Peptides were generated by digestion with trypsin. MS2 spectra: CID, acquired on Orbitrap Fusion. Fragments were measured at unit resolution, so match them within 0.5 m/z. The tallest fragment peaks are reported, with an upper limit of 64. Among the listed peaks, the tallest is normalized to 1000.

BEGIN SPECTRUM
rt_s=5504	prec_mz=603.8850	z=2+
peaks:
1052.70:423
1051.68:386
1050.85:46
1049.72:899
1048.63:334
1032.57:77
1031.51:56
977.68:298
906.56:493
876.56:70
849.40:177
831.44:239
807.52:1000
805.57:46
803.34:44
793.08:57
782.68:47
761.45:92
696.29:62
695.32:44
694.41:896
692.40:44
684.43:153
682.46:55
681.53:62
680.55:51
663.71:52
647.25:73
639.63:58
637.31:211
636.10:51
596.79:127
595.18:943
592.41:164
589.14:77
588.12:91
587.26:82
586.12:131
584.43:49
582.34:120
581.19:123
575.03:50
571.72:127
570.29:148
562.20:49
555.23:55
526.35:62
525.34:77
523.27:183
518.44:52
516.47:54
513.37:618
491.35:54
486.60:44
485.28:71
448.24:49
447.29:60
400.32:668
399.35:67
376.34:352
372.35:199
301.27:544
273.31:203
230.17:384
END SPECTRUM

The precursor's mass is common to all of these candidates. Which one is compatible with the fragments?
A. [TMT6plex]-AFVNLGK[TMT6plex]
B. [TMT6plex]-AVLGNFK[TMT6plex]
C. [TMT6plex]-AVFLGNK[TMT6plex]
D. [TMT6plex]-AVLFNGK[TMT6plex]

B = [TMT6plex]-AVLGNFK[TMT6plex]. Matched b and y ion counts: 5 for A, 12 for B, 6 for C and 8 for D.

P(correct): 99%
Assignments: [(273.31, "a1"), (301.27, "b1"), (372.35, "a2"), (376.34, "y1"), (400.32, "b2"), (485.28, "a3"), (513.37, "b3"), (523.27, "y2"), (570.29, "b4"), (595.18, "prec-H2O^2"), (637.31, "y3"), (684.43, "b5"), (694.41, "y4"), (695.32, "y4 13C"), (807.52, "y5"), (831.44, "b6"), (906.56, "y6")]